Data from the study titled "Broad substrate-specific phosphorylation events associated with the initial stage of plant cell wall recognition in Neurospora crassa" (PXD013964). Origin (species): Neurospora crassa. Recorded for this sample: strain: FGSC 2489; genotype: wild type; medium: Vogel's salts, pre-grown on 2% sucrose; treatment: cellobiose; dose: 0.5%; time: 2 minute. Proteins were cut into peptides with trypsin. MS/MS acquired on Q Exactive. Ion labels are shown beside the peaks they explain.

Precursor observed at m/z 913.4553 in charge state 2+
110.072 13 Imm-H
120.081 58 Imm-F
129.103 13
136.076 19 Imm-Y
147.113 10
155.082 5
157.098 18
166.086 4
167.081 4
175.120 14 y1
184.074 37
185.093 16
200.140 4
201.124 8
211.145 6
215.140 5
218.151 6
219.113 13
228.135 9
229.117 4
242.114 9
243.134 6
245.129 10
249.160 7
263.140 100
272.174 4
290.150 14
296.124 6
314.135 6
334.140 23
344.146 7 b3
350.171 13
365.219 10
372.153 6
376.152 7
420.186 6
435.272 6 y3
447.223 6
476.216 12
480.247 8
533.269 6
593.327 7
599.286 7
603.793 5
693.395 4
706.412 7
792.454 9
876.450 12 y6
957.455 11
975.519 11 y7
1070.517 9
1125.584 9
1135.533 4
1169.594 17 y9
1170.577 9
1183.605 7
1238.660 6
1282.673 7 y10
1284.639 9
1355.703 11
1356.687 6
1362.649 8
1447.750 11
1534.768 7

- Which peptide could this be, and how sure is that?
  DDLEALGHVFMYFLR
Confidence: 98%
Also possible: n/a

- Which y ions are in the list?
  y1, y3, y6, y7, y9 and y10.

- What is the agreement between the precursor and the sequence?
  The deviation from the calculated m/z of 913.4507 is +5.0 ppm.

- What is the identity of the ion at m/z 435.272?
  The peak at m/z 435.272 belongs to y3, i.e. the last 3 residues (FLR), charge 1+.